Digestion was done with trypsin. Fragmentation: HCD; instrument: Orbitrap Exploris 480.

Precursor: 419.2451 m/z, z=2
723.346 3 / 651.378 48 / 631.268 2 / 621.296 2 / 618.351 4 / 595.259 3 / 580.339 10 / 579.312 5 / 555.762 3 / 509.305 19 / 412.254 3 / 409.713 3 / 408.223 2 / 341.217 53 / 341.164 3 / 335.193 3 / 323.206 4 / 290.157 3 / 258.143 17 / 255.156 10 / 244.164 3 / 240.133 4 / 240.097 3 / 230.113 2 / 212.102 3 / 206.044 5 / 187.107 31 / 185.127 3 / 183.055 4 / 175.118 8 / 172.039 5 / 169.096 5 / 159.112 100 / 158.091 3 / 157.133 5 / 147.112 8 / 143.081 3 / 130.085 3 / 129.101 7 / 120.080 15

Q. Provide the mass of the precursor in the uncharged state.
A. A neutral mass of 836.476 Da follows from (m/z − 1.00728) × 2.

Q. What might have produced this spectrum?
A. SVAAPAPPK [confident]

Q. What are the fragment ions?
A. 147.112 y1, 244.164 y2, 341.217 y3, 412.254 y4, 509.305 y5, 255.156 y5++, 580.339 y6, 651.378 y7, 187.107 b2, 258.143 b3, 129.101 y1-H2O, 130.085 y1-NH3, 323.206 y3-H2O, 169.096 b2-H2O, 240.133 b3-H2O, 408.223 b5-H2O, 159.112 a2, 143.081 int(AA)

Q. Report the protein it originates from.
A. NADH-ubiquinone oxidoreductase 75 kDa subunit, mitochondrial (nuo-5, Q9N4Y8), residues 22 to 30.

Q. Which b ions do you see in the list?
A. b2 and b3.

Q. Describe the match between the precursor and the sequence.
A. We calculate m/z 419.2451, so the error is +0.1 ppm.